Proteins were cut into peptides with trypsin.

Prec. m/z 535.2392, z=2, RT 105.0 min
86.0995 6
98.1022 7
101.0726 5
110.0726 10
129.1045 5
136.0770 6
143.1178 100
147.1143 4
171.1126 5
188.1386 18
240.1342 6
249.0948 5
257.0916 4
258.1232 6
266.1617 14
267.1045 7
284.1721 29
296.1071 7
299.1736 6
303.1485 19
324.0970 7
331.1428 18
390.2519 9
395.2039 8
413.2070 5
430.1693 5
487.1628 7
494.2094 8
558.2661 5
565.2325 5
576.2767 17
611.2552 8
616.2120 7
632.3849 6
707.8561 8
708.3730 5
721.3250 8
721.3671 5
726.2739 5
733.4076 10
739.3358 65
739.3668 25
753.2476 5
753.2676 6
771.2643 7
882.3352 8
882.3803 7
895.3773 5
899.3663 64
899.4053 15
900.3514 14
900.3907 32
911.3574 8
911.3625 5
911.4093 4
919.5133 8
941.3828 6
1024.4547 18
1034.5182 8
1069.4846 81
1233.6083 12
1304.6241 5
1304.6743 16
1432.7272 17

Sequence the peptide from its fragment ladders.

Precursor neutral mass is 1068.464 Da (m/z 535.2392, charge state 2+).

Here is the y series, read from the C-terminus and starting from water plus a proton (19.018):
y1 147.1143: +128.0965 = K
y2 284.1721: +137.0578 = H
y3 413.2070: +129.0349 = E
y4 576.2767: +163.0697 = Y
y5 739.3358: +163.0591 = Y
y6 899.3663: +160.0305 = C(+57.02)
Beyond the last y ion, up to the whole peptide (MH+): 170.10 = L/I with the terminal +57.02

Here is the b series, read from the N-terminus and starting from a proton (1.007):
b1 171.1126: +170.1053 = L/I with the terminal +57.02
b2 331.1428: +160.0302 = C(+57.02)
b3 494.2094: +163.0666 = Y

The spectrum matches [Carbamidomethyl]-IC[Carbamidomethyl]YYEHK, whose calculated mass is 1068.470 Da. The masses do not tell L from I, so that choice is not read from the ladders.

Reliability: highly likely, 85%
Matched peaks: 143.1178 a1, 739.3358 y5, 899.3663 y6, 284.1721 y2, 303.1485 a2, 331.1428 b2, 576.2767 y4, 266.1617 y2-18, 110.0726 imm(H), 395.2039 y3-18, 494.2094 b3, 721.3250 y5-18, 882.3352 y6-17, 487.1628 internal-C[Carbamidomethyl]YY, 136.0770 imm(Y), 430.1693 internal-YEH, 413.2070 y3, 558.2661 y4-18, 171.1126 b1, 147.1143 y1